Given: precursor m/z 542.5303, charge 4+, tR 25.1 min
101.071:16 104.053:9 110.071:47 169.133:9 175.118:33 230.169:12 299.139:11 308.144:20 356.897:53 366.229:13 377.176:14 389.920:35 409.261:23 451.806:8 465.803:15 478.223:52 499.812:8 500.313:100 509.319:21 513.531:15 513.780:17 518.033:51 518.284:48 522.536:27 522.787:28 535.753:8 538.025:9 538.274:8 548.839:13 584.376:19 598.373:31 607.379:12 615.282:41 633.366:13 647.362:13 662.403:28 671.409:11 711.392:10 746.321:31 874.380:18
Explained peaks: y1 (175.118) | y3 (377.176) | y4 (478.223) | y5 (615.282) | y5++ (308.144) | y6 (746.321) | y7 (874.380) | y9++ (535.753) | b3++ (409.261) | b4++ (465.803) | b7++ (647.362) | b8++ (711.392) | y5-H2O++ (299.139) | b5-H3PO4++ (500.313) | b6-H3PO4++ (548.839) | b7-H3PO4++ (598.373) | b8-H3PO4++ (662.403) | p-H3PO4++++ (518.033) | p-H2O++++ (538.025) | p-NH3++++ (538.274) | Imm-Q (101.071) | Imm-M (104.053) | Imm-H (110.071) | tag ion (230.169) | p-H3PO4++++ 13C (518.284)
Suggested sequence: (+229.16)-TEK(+229.16)LS(+79.97)PVQMHTSDR (confidence 0.99)
PTMs: a TMT 6/10/11-plex tag on the N-terminus, a TMT 6/10/11-plex tag on K3 and phosphorylation on S5
Elemental formula: C83[13C]8H154N23[15N]2O31PS
Mass error: +0.5 ppm
Explained intensity: 70%
Backbone bonds with an ion: 9 of 13
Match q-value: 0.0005
Organism: Danio rerio
Neutral mass: 2166.092 Da
Residues whose order the peaks leave open: T1-K3, P6-V7, S12-D13

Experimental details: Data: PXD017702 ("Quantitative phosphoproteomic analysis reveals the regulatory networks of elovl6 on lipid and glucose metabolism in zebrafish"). The biological source of the sample is Danio rerio. Digestion enzyme: trypsin. Recorded with HCD fragmentation (instrument: Q Exactive Plus).